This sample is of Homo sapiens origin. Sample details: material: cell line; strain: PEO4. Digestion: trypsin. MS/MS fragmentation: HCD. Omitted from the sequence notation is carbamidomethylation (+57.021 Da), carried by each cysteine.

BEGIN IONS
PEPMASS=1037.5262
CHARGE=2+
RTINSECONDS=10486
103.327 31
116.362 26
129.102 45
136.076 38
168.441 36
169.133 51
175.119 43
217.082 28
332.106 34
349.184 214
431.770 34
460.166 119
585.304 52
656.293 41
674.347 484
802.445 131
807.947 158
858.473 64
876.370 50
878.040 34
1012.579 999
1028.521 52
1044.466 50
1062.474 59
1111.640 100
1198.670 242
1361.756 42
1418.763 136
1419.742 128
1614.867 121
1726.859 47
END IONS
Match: AGDDTPVGYSVPIKPLDSSR
Match confidence: 0.99
Calculated monoisotopic mass: 2073.0378 Da; Explained intensity: 86%; Bond coverage: 11 of 19; Protein: Zinc finger transcription factor Trps1 (TRPS1, Q9UHF7); Protein positions: 405-424; Species: Homo sapiens; Precursor neutral mass: 2073.038 Da; Order not shown by the fragments: A1-D4, P6-V7, P12-I13, P15-D17
Identified fragments: imm(Y) (136.076) | y1 (175.119) | internal DT (217.082) | y3 (349.184) | b5 (460.166) | b7 (656.293) | y6 (674.347) | y7 (802.445) | y15²⁺ (807.947) | y16²⁺ (858.473) | b9 (876.370) | y9 (1012.579) | p-H2O²⁺ (1028.521) | b11-H2O (1044.466) | b11 (1062.474) | y10 (1111.640) | y11 (1198.670) | y12 (1361.756) | y13 (1418.763) | y15 (1614.867)